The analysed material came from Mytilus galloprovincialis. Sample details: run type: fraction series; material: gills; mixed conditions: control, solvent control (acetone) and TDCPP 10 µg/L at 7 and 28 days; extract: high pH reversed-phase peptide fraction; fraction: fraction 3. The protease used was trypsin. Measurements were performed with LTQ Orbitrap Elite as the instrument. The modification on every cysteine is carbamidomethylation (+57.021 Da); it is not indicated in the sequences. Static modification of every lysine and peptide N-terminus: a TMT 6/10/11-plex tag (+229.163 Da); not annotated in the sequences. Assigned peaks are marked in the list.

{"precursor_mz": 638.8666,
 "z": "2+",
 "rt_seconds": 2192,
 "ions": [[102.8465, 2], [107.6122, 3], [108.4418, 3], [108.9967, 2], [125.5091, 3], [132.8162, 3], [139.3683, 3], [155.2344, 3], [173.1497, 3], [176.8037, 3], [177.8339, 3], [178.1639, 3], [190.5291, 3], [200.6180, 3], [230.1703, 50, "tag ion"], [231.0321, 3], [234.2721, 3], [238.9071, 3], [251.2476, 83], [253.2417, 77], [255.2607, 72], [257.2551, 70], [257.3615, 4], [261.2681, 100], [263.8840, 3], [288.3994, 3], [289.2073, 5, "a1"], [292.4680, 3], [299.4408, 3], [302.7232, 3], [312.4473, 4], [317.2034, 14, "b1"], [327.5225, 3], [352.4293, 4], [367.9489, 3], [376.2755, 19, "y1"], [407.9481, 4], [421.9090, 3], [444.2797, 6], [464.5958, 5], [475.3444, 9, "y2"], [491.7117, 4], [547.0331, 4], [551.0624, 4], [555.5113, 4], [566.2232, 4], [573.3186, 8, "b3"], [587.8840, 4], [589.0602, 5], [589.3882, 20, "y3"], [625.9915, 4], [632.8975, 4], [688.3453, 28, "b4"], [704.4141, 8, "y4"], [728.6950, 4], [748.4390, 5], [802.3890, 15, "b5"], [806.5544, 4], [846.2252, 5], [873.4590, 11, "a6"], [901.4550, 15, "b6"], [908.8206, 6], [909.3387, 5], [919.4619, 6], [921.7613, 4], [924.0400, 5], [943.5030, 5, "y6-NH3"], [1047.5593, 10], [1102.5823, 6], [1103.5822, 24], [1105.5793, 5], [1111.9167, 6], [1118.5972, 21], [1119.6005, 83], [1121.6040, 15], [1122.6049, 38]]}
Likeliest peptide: SQQDNVK 0.90
Molecular formula: C48[13C]8H95N13[15N]2O18
Calculated monoisotopic mass: 1275.7189 Da
Error: -0.2 ppm
Share of listed intensity explained: 21%
Bonds covered: 5 of 6
Measured neutral mass: 1275.719 Da